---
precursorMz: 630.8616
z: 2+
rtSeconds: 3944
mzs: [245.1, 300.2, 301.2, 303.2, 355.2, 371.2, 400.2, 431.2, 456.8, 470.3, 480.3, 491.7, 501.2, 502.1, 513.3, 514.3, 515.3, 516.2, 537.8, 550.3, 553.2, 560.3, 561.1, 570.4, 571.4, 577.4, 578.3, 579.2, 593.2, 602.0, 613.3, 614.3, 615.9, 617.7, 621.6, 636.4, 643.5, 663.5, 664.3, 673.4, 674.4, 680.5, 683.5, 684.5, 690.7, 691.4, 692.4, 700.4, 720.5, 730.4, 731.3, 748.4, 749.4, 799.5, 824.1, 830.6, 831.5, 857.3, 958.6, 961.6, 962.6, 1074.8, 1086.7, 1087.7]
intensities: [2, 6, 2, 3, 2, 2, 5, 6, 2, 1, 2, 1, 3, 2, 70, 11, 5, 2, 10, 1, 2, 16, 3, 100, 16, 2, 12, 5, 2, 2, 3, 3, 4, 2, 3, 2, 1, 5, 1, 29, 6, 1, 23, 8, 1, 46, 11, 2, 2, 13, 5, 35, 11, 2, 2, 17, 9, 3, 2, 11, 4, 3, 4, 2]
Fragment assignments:
303.2,y2 +QR
513.3,y4 +PL
570.4,y5 +G
683.5,y6 +L
830.6,y7 +F
961.6,y8 +M
537.8,y9^2+ +I
300.2,b3 +SVI
431.2,b4 +M
578.3,b5 +F
691.4,b6 +L
748.4,b7 +G
958.6,b9 +PL
1086.7,b10 +Q
553.2,y5-NH3
560.3,b5-H2O
673.4,b6-H2O
730.4,b7-H2O
663.5,a6
514.3,y4 isotope
561.1,b5-H2O isotope
571.4,y5 isotope
579.2,b5 isotope
684.5,y6 isotope
692.4,b6 isotope
731.3,b7-H2O isotope
749.4,b7 isotope
831.5,y7 isotope
962.6,y8 isotope
1087.7,b10 isotope
Best candidate: SVIMFLGPLQR (0.99)
Chemical formula: C58H97N15O14S
Theoretical neutral mass: 1259.7060 Da
Precursor mass error: +2.1 ppm
Matched intensity: 86%
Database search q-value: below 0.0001
Precursor neutral mass: 1259.709 Da

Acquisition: The sample was sourced from Cutibacterium granulosum DSM 20700. The enzyme used for digestion was trypsin. Setup: Orbitrap Fusion Lumos, CID. Fragment tolerance: 0.5 m/z.